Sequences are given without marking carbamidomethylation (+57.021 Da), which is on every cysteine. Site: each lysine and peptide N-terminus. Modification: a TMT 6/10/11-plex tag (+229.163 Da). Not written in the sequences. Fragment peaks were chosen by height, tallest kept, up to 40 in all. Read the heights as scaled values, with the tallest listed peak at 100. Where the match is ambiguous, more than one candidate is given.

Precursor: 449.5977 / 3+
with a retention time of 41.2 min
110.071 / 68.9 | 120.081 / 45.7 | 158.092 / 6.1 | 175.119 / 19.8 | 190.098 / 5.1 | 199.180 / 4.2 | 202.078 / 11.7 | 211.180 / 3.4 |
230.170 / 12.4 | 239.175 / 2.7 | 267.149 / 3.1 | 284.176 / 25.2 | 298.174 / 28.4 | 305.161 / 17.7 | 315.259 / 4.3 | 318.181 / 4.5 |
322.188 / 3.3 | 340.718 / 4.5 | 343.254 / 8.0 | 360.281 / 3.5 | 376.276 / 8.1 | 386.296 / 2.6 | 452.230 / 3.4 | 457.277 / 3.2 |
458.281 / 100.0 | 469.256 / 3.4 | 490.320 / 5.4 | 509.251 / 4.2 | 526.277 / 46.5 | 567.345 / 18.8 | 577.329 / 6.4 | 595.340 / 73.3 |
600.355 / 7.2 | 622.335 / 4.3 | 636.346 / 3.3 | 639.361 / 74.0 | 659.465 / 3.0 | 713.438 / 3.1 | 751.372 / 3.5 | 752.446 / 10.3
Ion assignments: y1 +R at 175.119 | y2 +F at 322.188 | y3 +F at 469.256 | y4 +G at 526.277 | y5 +L at 639.361 | y6 +I at 752.446 | b1 +I at 343.254 | b2 +D at 458.281 | b3 +H at 595.340 | b3^2 at 298.174 | y1-17 at 158.092 | y2-17 at 305.161 | y3-17 at 452.230 | y4-17 at 509.251 | y5-17 at 622.335 | b3-18 at 577.329 | a1 at 315.259 | a3 at 567.345 | LGF internal at 318.181 | immonium H at 110.071 | immonium F at 120.081 | tag ion at 230.170
Putative peptide: IDHILGFFR
Confidence: secure, 99%
Modifications: only the fixed ones
Formula: C62[13C]4H100N15[15N]O14
Monoisotopic mass: 1345.7709 Da
Explained intensity: 85%
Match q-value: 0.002
Observed mass: 1345.771 Da
Order not fixed by the main ion series: none

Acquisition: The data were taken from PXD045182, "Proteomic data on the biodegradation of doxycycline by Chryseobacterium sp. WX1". The biological material was derived from Chryseobacterium sp. P567. Recorded for this sample: strain: WX1; material: cells; time: 24 h; medium: doxycycline degradation medium. Protein cleavage by trypsin. Instrument = Orbitrap Exploris 480; fragmentation = HCD.